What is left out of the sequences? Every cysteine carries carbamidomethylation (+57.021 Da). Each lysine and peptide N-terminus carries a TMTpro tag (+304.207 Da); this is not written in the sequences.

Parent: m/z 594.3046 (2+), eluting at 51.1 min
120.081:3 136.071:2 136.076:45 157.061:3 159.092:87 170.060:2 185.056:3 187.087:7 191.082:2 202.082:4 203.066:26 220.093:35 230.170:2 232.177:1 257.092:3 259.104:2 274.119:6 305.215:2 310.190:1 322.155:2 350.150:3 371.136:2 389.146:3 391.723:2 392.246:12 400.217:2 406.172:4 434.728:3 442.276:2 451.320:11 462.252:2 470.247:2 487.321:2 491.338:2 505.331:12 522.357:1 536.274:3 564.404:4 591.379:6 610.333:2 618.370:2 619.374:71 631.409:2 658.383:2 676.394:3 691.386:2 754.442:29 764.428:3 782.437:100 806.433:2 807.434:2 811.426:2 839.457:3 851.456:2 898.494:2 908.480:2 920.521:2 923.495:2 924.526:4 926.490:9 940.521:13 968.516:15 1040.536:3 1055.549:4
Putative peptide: SLNYWSN (almost certain)
Precursor error: +0.3 ppm; Bonds covered: 6 of 6; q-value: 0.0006; Organism: Mus musculus; Precursor neutral mass: 1186.595 Da; Cleavage: one end was not made by the enzyme
Assignments: 136.076 is imm. Y | 159.092 is imm. W | 202.082 is y2-H2O | 203.066 is y2-NH3 | 220.093 is y2 | 274.119 is int. WS | 305.215 is tag ion | 322.155 is int. YW-CO | 350.150 is int. YW | 389.146 is y3-NH3 | 392.246 is b1 | 406.172 is y3 | 487.321 is b2-H2O | 505.331 is b2 | 591.379 is a3 | 619.374 is b3 | 754.442 is a4 | 764.428 is b4-H2O | 782.437 is b4 | 940.521 is a5 | 968.516 is b5 | 1055.549 is b6

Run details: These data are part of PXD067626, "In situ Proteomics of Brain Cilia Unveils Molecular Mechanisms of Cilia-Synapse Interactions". The sample was sourced from Mus musculus. Sample conditions: extract: streptavidin-enriched biotinylated proteins; fraction: fraction 6. The peptides result from digestion with trypsin. Note that fragmentation was by HCD.